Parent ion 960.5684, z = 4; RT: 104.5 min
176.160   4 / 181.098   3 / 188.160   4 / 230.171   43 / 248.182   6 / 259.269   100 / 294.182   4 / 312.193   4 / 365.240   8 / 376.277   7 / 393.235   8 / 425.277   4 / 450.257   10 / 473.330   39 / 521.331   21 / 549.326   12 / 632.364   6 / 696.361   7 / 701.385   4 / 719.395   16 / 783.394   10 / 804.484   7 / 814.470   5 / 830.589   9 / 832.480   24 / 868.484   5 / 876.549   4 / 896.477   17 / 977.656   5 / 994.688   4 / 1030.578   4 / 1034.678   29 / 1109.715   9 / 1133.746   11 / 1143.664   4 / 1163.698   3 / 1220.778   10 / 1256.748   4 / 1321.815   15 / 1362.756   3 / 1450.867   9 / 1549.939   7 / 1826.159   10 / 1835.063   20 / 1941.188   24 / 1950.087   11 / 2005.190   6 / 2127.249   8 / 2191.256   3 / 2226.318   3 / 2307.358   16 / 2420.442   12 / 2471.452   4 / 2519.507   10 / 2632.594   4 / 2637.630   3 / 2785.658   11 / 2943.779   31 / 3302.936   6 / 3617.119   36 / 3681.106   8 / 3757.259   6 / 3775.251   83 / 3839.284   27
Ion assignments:
whole tag 230.171
IPT-H2O internal 294.182
IPT internal 312.193
a(1) 365.240
y(1) 376.277
b(1) 393.235
IPTL internal 425.277
b(2) 450.257
y(2) 473.330
a(3) 521.331
b(3) 549.326
b(4)-CH4SO 632.364
b(4) 696.361
b(5)-CH4SO 719.395
b(5) 783.394
y(3) 830.589
b(6)-CH4SO 832.480
a(6) 868.484
b(6) 896.477
y(4) 977.656
b(8)-CH4SO 1030.578
y(5) 1034.678
y(6) 1133.746
b(9)-CH4SO 1143.664
y(7) 1220.778
b(10)-CH4SO 1256.748
y(9) 1450.867
y(10) 1549.939
b(13)-CH4SO 1826.159
y(13) 1835.063
b(14)-CH4SO 1941.188
y(14) 1950.087
b(14) 2005.190
b(16)-CH4SO 2127.249
b(16) 2191.256
b(17)-CH4SO 2226.318
y(15) 2307.358
y(16) 2420.442
y(17) 2519.507
y(18) 2632.594
y(21) 2943.779
b(25)-CH4SO 3302.936
Ranking:
1) [TMT6plex]-YGVM[Oxidation]SIPTLLVLK[TMT6plex]DGEVVETSVGFK[TMT6plex]PK[TMT6plex]: near certain, 99%
Modifications: a TMT 6/10/11-plex tag on the N-terminus, oxidation on M4, a TMT 6/10/11-plex tag on K13, a TMT 6/10/11-plex tag on K25 and a TMT 6/10/11-plex tag on K27
Elemental formula: C166[13C]16H300N34[15N]4O48S
Intensity explained: 59%
Bond coverage: 22 of 26
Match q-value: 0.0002
Protein: Thioredoxin (trxA, P14949)
Residues: 67-93
Species: Bacillus subtilis
Neutral mass: 3838.244 Da
Order taken from the database: P7-L9, G15-E16, E19-T20

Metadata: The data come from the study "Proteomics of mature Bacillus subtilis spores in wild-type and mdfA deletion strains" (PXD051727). Organism of origin: Bacillus subtilis PY79. Recorded for this sample: strain: PY79; material: mature spores; extract: high pH reversed-phase peptide fraction; fraction: 7. Proteins were proteolysed with trypsin. Analysis was carried out on Orbitrap Fusion.